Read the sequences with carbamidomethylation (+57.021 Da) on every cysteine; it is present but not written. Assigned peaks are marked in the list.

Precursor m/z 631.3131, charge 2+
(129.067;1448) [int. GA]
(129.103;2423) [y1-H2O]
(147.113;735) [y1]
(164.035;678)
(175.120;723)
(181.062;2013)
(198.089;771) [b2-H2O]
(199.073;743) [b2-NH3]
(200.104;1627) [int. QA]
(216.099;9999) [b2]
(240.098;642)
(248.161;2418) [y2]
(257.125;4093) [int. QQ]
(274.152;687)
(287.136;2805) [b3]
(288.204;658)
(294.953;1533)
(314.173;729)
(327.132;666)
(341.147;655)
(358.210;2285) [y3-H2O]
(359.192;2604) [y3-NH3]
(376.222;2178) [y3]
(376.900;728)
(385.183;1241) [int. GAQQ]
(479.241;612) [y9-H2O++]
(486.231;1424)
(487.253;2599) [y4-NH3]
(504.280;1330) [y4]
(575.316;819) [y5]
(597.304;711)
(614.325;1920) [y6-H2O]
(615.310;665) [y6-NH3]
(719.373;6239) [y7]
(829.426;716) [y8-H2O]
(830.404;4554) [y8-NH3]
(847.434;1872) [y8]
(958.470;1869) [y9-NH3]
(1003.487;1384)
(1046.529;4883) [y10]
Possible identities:
  SQAQQSGAQQTK (99%)
Calculated monoisotopic mass: 1260.6058 Da | Precursor mass error: +4.6 ppm | Observed mass: 1260.612 Da

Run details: Biological source: Homo sapiens. Fragmentation was carried out by HCD.